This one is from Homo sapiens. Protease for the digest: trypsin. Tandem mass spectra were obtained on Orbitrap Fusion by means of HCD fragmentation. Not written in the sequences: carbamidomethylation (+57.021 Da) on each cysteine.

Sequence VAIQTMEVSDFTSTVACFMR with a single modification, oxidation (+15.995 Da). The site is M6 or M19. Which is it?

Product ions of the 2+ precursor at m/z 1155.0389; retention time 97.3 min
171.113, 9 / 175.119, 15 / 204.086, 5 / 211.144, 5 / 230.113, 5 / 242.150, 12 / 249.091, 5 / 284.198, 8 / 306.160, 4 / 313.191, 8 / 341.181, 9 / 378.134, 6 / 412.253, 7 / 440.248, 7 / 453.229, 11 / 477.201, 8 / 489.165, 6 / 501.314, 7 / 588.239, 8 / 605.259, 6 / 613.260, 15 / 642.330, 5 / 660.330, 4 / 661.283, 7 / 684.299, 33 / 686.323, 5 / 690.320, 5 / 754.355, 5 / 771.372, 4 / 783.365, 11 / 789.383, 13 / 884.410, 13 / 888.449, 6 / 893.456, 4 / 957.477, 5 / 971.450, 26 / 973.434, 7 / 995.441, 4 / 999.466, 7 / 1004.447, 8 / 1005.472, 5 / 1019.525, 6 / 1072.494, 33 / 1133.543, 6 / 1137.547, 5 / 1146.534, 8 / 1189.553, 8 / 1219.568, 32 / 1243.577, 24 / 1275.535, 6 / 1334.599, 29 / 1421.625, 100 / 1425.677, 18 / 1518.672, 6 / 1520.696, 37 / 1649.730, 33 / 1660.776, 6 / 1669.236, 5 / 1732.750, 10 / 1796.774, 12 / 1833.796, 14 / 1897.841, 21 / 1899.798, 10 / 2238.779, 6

Site = M6; peptide = VAIQTM(ox)EVSDFTSTVACFMR. y5 at 684.299, y12 at 1421.625 and y13 at 1520.696: consistent with M6, not with M19.

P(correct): 99%
Marked peaks:
171.113  b2
175.119  y1
230.113  internal QT
242.150  internal IQ
249.091  internal TM(ox)
284.198  b3
306.160  y2
313.191  internal AIQ
378.134  internal TM(ox)E
412.253  b4
453.229  y3
477.201  internal TM(ox)EV
613.260  y4
642.330  b6-H2O
660.330  b6
684.299  y5
771.372  b7-H2O
783.365  y6
789.383  b7
884.410  y7
888.449  b8
957.477  b9-H2O
971.450  y8
1004.447  y17-H2O^2
1072.494  y9
1146.534  precursor-NH3^2
1219.568  y10
1334.599  y11
1421.625  y12
1425.677  b13
1520.696  y13
1649.730  y14
1796.774  y15
1897.841  y16